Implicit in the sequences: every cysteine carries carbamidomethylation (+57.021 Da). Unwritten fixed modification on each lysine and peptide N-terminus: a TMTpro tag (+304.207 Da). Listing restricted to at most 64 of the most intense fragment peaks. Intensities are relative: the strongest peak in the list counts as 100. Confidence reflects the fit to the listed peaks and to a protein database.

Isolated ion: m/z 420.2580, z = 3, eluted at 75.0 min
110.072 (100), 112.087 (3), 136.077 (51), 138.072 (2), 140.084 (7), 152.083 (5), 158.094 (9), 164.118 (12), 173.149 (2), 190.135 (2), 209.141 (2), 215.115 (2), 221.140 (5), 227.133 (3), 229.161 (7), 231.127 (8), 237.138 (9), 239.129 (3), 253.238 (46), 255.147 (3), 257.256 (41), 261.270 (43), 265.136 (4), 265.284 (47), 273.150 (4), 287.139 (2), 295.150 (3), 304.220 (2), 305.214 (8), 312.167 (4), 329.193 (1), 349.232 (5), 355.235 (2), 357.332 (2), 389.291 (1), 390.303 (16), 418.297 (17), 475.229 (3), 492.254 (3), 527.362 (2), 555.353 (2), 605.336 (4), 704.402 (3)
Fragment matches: y3 (329.193), y4 (492.254), y5 (605.336), y6 (704.402), b1 (418.297), b2 (555.353), y1-NH3 (158.094), y2-NH3 (255.147), y3-NH3 (312.167), y4-NH3 (475.229), a1 (390.303), a2 (527.362), immonium H (110.072), immonium R-NH3 (112.087), immonium Y (136.077), whole tag (305.214)
Plausible peptides:
1. LHVLYGPR - secure, 99%
Mods: only the fixed ones
Elemental formula: C53[13C]7H96N14[15N]2O13
Calculated monoisotopic mass: 1257.7518 Da
Error: +0.3 ppm
Protein match: Intercellular adhesion molecule 1 (ICAM1, Q9ERF7)
Protein's organism: Cricetulus griseus

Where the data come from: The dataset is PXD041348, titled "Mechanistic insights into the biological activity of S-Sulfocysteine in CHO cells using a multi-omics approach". Species: Cricetulus griseus. Experimental condition: run type: fraction series; strain: CHO-K1 GS; material: cells; extract: tryptic peptides, high pH reversed-phase fraction; fraction: fraction 4. Digestion of the proteins employed trypsin. Spectrometer: timsTOF Pro.